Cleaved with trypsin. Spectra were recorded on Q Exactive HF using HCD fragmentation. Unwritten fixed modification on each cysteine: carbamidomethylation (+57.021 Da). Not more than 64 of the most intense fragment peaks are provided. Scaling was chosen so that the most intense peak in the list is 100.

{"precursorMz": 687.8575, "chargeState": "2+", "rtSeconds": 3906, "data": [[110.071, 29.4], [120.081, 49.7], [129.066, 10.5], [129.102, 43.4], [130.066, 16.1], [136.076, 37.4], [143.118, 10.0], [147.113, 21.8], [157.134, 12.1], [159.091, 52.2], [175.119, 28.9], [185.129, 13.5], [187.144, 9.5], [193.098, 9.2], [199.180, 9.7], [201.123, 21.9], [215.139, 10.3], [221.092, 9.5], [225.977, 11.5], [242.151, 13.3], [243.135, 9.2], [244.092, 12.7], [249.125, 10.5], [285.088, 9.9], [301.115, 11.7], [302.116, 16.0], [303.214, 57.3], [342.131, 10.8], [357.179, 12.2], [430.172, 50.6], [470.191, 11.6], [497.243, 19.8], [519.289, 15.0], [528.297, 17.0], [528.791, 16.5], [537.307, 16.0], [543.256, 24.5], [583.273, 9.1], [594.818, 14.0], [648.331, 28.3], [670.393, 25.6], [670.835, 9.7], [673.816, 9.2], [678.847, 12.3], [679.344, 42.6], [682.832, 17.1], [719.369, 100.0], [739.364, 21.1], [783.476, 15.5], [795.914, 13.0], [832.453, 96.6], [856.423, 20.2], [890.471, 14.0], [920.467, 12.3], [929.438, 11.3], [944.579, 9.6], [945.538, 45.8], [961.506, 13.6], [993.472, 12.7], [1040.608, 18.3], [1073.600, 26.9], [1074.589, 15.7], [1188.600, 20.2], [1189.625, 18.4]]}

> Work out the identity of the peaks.
175.12 [y(1) +R] | 303.21 [y(2) +K] | 519.29 [y(4) +TD] | 648.33 [y(5) +E] | 719.37 [y(6) +A] | 832.45 [y(7) +I] | 945.54 [y(8) +L] | 1073.60 [y(9) +Q] | 537.31 [y(9)++] | 594.82 [y(10)++ +D] | 302.12 [b(2) +WD] | 430.17 [b(3) +Q] | 543.26 [b(4) +L] | 856.42 [b(7) +IAE] | 528.30 [y(9)-H2O++] | 528.79 [y(9)-NH3++] | 678.85 [parent-H2O++] | 679.34 [parent-NH3++] | 157.13 [IA-CO internal] | 185.13 [IA internal] | 242.15 [QL internal] | 244.09 [DQ internal] | 357.18 [DQL internal] | 159.09 [immonium W]

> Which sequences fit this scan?
WDQLIAETDKR
Confidence in the match: 99%

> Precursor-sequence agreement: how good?
The mass error is +4.7 ppm, as the calculated m/z is 687.8542.

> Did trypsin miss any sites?
missed=1; after K10.

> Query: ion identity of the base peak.
What appears at m/z 719.369 is y(6), namely the last 6 residues (AETDKR), charge 1+.

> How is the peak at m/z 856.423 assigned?
m/z 856.423 is identified as b(7), representing the first 7 residues (WDQLIAE), charge 1+.